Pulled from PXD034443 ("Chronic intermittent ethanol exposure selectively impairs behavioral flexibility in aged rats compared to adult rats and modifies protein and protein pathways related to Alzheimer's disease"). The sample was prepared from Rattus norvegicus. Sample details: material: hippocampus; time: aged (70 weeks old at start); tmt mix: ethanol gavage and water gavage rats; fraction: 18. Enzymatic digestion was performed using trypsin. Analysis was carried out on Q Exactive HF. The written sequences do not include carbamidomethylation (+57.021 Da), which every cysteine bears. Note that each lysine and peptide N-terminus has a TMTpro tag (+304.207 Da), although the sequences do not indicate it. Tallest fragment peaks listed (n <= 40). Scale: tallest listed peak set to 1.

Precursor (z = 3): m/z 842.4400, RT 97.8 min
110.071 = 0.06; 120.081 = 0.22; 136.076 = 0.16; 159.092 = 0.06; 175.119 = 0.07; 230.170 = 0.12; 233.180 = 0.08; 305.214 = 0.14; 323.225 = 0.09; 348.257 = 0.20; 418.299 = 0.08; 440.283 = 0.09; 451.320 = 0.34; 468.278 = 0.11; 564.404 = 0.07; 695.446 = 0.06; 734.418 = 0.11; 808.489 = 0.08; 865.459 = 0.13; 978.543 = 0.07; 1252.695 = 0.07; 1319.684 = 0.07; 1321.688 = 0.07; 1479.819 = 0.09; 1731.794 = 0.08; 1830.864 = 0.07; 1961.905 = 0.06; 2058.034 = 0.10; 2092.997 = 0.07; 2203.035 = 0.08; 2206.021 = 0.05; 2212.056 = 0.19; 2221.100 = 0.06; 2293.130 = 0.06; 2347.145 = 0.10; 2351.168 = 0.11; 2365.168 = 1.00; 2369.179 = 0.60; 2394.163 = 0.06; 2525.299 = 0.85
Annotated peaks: none
Top candidate: not identified
Observed mass: 2524.298 Da